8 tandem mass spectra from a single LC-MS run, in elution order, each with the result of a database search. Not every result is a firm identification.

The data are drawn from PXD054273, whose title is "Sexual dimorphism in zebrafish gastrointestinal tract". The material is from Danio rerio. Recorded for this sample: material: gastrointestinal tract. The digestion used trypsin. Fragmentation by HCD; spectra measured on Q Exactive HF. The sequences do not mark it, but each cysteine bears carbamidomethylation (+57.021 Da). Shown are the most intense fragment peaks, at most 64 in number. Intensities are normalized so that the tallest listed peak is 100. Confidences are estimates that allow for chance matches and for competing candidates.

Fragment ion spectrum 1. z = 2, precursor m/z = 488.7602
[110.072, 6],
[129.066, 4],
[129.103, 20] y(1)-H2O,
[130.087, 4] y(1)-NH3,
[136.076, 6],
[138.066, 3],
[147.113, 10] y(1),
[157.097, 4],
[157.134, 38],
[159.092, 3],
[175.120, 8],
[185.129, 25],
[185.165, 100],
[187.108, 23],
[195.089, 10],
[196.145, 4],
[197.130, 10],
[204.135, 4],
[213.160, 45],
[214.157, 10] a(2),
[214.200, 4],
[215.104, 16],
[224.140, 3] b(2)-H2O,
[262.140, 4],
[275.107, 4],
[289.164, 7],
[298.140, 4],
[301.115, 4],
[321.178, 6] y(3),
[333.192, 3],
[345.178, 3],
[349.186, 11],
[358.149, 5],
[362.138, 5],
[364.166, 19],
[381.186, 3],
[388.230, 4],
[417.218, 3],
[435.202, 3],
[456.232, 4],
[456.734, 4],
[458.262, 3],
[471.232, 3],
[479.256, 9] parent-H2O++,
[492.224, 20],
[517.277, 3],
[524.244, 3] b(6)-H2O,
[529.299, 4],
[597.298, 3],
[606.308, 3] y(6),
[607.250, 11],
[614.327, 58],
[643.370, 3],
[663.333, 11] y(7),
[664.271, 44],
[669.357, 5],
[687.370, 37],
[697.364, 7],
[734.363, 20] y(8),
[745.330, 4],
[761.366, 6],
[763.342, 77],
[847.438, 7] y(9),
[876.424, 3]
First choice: QIAGGDISSK selected as M+1
Probability: 0.90
Formula: C40H70N12O16; Monoisotopic mass: 974.5033 Da; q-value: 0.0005; Protein: Integrator complex subunit 3 (ints3, Q1LXC9)

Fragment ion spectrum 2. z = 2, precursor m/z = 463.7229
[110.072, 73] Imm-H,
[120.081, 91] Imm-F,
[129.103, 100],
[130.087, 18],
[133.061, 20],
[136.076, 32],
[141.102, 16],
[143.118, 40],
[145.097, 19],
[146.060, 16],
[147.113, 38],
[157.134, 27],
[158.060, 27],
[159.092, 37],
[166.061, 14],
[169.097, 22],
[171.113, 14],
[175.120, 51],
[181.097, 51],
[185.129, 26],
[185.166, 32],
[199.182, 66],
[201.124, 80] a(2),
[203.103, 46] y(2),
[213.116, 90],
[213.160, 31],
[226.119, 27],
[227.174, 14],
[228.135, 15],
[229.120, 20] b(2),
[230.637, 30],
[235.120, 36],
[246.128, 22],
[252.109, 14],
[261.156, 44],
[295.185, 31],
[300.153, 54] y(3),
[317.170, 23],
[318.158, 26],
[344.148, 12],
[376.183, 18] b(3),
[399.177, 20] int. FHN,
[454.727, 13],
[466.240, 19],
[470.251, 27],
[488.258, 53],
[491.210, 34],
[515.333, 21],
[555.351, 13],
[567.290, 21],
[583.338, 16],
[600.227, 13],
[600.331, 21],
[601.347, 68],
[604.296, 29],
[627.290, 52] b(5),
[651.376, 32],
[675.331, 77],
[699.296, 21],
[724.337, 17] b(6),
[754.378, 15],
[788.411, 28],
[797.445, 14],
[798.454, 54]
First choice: DLFHNPPS
Probability: 0.30

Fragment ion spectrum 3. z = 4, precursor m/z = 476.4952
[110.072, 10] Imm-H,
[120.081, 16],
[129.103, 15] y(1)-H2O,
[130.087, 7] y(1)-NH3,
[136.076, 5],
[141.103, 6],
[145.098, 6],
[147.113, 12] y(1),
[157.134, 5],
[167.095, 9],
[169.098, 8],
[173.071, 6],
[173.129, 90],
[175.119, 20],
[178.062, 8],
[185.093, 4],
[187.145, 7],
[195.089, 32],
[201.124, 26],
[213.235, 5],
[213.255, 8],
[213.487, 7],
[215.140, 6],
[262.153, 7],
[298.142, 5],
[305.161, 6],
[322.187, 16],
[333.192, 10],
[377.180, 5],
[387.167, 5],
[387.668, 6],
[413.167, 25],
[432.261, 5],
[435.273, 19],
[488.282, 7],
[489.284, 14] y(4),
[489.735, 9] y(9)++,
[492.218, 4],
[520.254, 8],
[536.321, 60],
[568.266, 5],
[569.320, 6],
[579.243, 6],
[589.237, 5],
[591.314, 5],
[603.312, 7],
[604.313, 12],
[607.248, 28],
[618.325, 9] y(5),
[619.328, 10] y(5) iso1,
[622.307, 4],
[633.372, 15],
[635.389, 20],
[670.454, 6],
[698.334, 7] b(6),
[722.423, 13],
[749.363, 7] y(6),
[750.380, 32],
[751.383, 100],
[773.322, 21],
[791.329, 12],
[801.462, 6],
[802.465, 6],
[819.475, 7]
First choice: LM(+15.99)HQTALLGTAMEDARK selected as M+1
Probability: 0.80

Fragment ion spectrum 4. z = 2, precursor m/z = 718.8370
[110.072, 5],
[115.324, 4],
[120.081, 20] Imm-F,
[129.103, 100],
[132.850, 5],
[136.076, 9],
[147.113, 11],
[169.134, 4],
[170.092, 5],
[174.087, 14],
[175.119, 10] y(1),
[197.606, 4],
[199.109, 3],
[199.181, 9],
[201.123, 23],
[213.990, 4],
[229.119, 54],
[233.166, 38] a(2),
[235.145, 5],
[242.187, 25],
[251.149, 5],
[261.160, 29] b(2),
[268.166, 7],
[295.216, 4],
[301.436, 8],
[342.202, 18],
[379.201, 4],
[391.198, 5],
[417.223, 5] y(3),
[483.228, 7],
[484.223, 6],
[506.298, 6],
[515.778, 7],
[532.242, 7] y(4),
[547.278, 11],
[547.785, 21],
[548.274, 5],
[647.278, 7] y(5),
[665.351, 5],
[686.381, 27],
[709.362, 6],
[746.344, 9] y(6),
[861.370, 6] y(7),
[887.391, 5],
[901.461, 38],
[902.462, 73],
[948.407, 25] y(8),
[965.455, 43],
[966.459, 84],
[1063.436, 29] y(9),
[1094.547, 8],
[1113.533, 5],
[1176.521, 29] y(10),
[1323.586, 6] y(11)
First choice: IFIDSDVDDNQR
Probability: 0.99
Formula: C60H93N17O24; Monoisotopic mass: 1435.6579 Da; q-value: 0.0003; Protein: Protein disulfide-isomerase (p4hb, A0A0R4IPV5)

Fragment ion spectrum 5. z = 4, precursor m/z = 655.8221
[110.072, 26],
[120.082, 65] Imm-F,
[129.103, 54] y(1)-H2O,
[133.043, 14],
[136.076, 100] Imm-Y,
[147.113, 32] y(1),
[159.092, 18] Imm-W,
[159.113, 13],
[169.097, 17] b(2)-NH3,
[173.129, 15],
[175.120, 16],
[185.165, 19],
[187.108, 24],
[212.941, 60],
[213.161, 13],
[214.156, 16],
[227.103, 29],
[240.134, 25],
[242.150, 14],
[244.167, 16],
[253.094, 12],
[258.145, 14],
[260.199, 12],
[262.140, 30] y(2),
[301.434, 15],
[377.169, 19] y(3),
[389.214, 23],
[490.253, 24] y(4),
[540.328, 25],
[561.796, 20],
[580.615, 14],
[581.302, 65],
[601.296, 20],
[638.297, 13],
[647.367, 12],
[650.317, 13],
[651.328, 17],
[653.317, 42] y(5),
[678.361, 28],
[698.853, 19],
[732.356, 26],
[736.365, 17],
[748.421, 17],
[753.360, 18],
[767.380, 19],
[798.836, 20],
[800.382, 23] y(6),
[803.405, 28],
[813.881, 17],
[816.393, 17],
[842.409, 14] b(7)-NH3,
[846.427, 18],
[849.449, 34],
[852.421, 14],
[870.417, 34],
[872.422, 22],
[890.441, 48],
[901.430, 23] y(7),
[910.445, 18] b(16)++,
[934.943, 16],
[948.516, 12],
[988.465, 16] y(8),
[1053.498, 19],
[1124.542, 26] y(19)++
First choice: GKWDKPFKPETTSESTFYIDDK selected as M+1
Probability: 0.90
Formula: C120H175N27O39; Monoisotopic mass: 2618.2540 Da; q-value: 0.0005; Protein: Thyroxine-binding globulin (serpina7, F8W5C3)

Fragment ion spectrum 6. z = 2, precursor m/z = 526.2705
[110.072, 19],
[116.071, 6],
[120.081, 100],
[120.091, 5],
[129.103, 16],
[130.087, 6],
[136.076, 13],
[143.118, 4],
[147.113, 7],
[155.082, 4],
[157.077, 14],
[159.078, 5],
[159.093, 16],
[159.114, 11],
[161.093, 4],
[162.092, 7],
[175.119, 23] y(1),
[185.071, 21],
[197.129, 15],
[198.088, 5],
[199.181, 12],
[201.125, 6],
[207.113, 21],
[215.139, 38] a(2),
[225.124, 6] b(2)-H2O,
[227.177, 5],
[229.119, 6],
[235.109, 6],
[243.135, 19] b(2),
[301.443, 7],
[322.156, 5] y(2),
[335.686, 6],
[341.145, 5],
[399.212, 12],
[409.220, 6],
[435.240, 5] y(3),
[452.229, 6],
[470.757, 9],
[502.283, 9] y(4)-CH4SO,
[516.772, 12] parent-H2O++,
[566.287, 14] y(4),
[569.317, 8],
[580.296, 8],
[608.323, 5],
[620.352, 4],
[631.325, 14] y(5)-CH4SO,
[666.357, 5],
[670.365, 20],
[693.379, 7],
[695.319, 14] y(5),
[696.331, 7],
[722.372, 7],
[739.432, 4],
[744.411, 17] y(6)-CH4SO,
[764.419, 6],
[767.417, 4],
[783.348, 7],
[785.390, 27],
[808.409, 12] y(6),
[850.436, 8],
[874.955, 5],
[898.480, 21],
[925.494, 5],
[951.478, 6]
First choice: EILEMIM(+15.99)R selected as M+1
Probability: 0.98
Formula: C44H79N11O14S2; Monoisotopic mass: 1049.5249 Da; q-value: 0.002; Protein: Keratin 18a, tandem duplicate 2 (krt18a.2, F1R5D5)

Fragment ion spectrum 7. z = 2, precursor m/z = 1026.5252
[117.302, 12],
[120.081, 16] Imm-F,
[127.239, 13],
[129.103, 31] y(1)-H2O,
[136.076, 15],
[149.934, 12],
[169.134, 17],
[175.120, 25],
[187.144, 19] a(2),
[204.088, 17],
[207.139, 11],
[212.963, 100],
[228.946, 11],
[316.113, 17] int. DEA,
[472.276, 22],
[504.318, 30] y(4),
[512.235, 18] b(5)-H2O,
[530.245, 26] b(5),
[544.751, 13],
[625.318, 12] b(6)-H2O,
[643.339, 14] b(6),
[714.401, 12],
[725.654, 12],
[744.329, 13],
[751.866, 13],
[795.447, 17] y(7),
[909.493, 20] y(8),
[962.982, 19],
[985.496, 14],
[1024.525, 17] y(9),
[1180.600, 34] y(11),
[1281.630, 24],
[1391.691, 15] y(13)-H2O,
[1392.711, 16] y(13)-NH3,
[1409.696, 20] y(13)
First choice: TLDEAIQTGVDNPGHPFIK
Probability: 0.90
Formula: C91H142N24O30; Monoisotopic mass: 2051.0324 Da; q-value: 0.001; Protein: Creatine kinase U-type, mitochondrial (ckmt1, Q7ZUN7)

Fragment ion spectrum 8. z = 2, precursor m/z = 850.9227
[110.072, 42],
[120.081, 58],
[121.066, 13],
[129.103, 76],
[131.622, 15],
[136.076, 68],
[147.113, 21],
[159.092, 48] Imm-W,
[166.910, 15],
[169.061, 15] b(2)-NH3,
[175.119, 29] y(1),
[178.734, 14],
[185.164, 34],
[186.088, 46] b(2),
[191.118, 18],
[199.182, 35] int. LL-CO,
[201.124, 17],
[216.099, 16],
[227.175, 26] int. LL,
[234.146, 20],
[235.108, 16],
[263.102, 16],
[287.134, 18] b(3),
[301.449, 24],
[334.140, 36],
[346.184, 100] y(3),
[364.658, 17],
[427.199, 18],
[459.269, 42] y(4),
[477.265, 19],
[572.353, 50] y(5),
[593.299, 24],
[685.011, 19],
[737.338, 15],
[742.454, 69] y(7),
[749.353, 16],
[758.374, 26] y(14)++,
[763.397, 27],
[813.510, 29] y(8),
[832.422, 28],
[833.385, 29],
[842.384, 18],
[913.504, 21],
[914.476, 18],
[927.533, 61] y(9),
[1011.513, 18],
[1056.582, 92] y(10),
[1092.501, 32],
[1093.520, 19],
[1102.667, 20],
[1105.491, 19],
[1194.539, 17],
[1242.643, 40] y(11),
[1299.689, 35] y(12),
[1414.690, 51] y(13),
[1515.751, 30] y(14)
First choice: GQTN(+0.98)GWENAGLLIGNR
Probability: 0.90
Formula: C72H113N23O25; Monoisotopic mass: 1699.8278 Da; Protein: MAM and LDL-receptor class A domain-containing protein 1 (si:ch211-106h4.4, A0AC58HM55)